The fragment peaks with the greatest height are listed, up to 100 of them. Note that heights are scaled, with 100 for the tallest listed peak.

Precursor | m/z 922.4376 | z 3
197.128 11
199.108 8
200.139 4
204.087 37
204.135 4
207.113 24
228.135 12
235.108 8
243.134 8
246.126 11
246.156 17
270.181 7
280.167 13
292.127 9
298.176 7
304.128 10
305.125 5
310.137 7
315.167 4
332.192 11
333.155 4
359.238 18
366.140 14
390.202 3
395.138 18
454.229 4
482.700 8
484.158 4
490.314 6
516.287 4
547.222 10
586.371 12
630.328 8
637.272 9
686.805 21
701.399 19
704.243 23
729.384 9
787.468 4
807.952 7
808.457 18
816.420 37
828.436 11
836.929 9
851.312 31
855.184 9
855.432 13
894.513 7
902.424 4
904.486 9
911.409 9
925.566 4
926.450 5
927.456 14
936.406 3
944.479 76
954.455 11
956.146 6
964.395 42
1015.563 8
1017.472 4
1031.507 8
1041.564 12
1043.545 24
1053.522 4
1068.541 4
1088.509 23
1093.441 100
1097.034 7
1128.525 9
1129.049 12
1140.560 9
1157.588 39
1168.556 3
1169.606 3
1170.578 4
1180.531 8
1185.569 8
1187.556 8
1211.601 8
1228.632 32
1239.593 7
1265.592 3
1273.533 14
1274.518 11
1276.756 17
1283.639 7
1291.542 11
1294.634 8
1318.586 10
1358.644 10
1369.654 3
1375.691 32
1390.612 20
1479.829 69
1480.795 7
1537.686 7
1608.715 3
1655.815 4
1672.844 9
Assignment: HGC(cam)EGYFIEPTVFANVQDDNIIAR (99%)
Modifications: carbamidomethylation on C3; Chemical formula: C122H181N33O39S; Cleavages seen: 16 of 23; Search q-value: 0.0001; Residues whose order the peaks leave open: H1-E4, G5-Y6, P10-T11, N20-I21, A23-R24
Assignments: 1093.441 b(9), 944.479 y(8), 964.395 b(8), 1157.588 y(10), 816.420 y(7), 1375.691 y(12), 1228.632 y(11), 851.312 b(7), 1043.545 y(9), 704.243 b(6), 686.805 b(12)-18^2, 1390.612 b(12), 701.399 y(6), 359.238 y(3), 246.156 y(2), 927.456 y(8)-17, 1273.533 b(11)-18, 280.167 internal-PTV-18, 586.371 y(5), 228.135 internal-VQ, 1291.542 b(11), 547.222 b(9)^2, 1140.560 y(10)-17, 1672.844 y(15), 911.409 b(16)^2, 836.929 y(15)^2, 637.272 b(11)-18^2, 729.384 y(13)-17^2, 1211.601 y(11)-17, 482.700 b(8)^2, 243.134 internal-IE, 199.108 internal-PT, 298.176 internal-PTV, 1537.686 b(13), 1655.815 y(15)-17, 200.139 internal-VQ-28, 902.424 b(16)-18^2, 333.155 internal-FAN, 484.158 b(4), 390.202 internal-FIE, 936.406 a(8), 1608.715 b(14)

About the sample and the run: Species of origin: Psylliodes chrysocephalus. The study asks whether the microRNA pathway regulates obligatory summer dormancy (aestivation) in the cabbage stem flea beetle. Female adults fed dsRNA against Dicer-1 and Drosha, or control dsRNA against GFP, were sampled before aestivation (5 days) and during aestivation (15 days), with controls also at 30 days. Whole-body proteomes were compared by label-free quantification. Enzymatic digestion was performed using trypsin. Precursors were fragmented using HCD; instrument: Q Exactive.